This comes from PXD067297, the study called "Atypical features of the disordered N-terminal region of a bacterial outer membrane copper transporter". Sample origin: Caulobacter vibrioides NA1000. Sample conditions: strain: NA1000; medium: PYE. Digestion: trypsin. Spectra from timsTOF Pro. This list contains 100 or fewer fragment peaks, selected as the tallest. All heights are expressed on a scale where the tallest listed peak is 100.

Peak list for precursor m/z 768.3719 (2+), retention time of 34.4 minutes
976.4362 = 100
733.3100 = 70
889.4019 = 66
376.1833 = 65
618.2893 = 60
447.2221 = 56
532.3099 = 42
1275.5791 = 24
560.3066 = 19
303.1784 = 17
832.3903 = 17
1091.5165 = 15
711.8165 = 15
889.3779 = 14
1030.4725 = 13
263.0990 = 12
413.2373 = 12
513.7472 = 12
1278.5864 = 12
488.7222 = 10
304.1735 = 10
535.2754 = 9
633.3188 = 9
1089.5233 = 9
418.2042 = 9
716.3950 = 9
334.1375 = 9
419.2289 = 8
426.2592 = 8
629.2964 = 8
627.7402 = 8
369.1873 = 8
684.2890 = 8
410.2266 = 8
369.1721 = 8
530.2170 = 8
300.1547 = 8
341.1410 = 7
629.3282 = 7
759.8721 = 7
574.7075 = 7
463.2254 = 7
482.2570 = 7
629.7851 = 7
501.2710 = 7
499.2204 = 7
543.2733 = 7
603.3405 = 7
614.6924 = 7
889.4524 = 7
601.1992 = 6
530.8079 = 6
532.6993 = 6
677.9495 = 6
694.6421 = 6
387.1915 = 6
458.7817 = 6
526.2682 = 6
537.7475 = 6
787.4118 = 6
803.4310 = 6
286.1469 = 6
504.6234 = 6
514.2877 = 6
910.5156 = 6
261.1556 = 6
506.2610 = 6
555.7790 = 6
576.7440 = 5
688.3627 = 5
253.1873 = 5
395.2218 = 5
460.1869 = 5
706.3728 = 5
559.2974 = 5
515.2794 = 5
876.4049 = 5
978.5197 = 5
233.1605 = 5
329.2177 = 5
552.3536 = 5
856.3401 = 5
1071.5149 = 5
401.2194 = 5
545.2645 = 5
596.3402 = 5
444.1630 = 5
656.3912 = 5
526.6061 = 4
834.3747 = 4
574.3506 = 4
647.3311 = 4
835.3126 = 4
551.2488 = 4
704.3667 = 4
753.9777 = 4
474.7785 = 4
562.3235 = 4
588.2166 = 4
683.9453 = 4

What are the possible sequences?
{"IFDALSGVDAEDQR": 0.99}

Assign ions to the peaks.
233.1605 -> a2, 261.1556 -> b2, 286.1469 -> y2-NH3, 300.1547 -> DAL internal, 303.1784 -> y2, 334.1375 -> FDA internal, 376.1833 -> b3, 418.2042 -> y3, 419.2289 -> a4, 447.2221 -> b4, 488.7222 -> y9++, 530.2170 -> y4-NH3, 532.3099 -> a5, 545.2645 -> y10++, 560.3066 -> b5, 618.2893 -> y5, 629.2964 -> y12-H2O++, 629.3282 -> b6-H2O, 629.7851 -> y12-NH3++, 647.3311 -> b6, 704.3667 -> b7, 711.8165 -> y13++, 733.3100 -> y6, 759.8721 -> p-NH3++, 803.4310 -> b8, 832.3903 -> y7, 889.4019 -> y8, 976.4362 -> y9, 1071.5149 -> y10-H2O, 1089.5233 -> y10, 1275.5791 -> y12

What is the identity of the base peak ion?
Assignment for m/z 976.4362: y9, i.e. the last 9 residues (SGVDAEDQR), charge 1+.

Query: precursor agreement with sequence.
The calculated m/z is 768.3705, so the error is +1.9 ppm.

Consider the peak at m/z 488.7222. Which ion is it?
Assignment for m/z 488.7222: y9++, i.e. the last 9 residues (SGVDAEDQR), charge 2+.

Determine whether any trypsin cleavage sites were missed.
Count: 0.